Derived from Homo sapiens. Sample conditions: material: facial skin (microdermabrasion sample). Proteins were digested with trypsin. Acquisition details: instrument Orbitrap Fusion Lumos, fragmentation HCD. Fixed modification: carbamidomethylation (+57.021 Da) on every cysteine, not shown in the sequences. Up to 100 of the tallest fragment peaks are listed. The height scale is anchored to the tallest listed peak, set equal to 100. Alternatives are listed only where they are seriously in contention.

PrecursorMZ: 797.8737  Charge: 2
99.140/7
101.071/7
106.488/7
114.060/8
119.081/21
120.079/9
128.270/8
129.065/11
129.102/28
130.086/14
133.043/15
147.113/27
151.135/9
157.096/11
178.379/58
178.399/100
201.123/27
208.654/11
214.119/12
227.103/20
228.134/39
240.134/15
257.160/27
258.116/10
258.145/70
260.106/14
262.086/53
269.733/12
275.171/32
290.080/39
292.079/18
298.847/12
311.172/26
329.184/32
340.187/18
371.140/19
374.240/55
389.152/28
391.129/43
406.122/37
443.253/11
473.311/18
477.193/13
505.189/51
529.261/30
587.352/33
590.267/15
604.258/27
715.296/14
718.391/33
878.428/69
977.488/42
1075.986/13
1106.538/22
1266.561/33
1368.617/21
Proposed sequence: AGVTCEVCMNVVQK (0.99)
Mods: only the fixed ones | Formula: C64H111N19O22S3 | Monoisotopic mass: 1593.7313 Da | Matched intensity: 52% | Backbone bonds with an ion: 12 of 13 | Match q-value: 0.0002 | Protein match: Proactivator polypeptide-like 1 (PSAPL1, Q6NUJ1) | Position in protein: 290-303 | Residues whose order the peaks leave open: A1-G2
Annotation:
y2-NH3 258.15
y7 878.43
y3 374.24
internal-VCMN 505.19
internal-TCE 391.13
y8 977.49
b3 228.13
internal-CMN 406.12
y10 1266.56
y6 718.39
y5 587.35
y2 275.17
b4 329.18
y1-H2O 129.10
y2-H2O 257.16
y1 147.11
b4-H2O 311.17
y9 1106.54
y4 473.31
imm. C(cam) 133.04
y1-NH3 130.09
b2 129.07
a2 101.07